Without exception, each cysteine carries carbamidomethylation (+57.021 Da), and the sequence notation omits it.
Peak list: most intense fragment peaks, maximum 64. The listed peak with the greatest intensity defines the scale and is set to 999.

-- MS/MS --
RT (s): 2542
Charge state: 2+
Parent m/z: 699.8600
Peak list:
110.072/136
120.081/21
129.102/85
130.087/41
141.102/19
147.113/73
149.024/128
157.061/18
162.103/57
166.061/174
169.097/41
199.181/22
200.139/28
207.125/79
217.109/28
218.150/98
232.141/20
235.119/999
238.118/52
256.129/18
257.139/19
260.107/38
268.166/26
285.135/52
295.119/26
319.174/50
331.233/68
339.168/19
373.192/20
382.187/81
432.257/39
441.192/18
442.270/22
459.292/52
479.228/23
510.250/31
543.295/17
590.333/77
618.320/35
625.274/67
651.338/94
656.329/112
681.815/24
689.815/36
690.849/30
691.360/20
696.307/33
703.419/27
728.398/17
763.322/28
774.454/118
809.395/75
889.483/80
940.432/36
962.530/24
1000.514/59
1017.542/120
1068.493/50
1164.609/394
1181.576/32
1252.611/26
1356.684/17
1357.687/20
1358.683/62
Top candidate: PHFQDALMQLAK, 0.99
Chemical formula: C63H99N17O17S | Monoisotopic mass: 1397.7126 Da | Precursor mass error: -5.1 ppm | Share of listed intensity explained: 73% | Bonds covered: 11 of 11 | Source protein: Talin-1 (TLN1, Q9Y490) | Protein positions: 662-673 | Species: Homo sapiens | Measured neutral mass: 1397.705 Da
Matched peaks: {"b2": 235.12, "y10": 1164.61, "immonium H": 110.07, "y9": 1017.54, "y7": 774.45, "y2": 218.15, "y11²⁺": 651.34, "y1-H2O": 129.10, "b3": 382.19, "y8": 889.48, "a2": 207.13, "y5": 590.33, "b7": 809.40, "y1": 147.11, "y3": 331.23, "b5": 625.27, "y9-NH3": 1000.51, "y4": 459.29, "HF internal": 285.14, "b9": 1068.49, "y1-NH3": 130.09, "MQ internal": 260.11, "b8": 940.43, "b6": 696.31, "b10": 1181.58, "b4": 510.25, "b2-H2O": 217.11, "y2-H2O": 200.14, "y6": 703.42, "b11": 1252.61, "y4-NH3": 442.27, "immonium F": 120.08, "LMQ internal": 373.19, "HF-CO internal": 257.14}

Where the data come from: Taxonomy: Homo sapiens. Ions fragmented via HCD.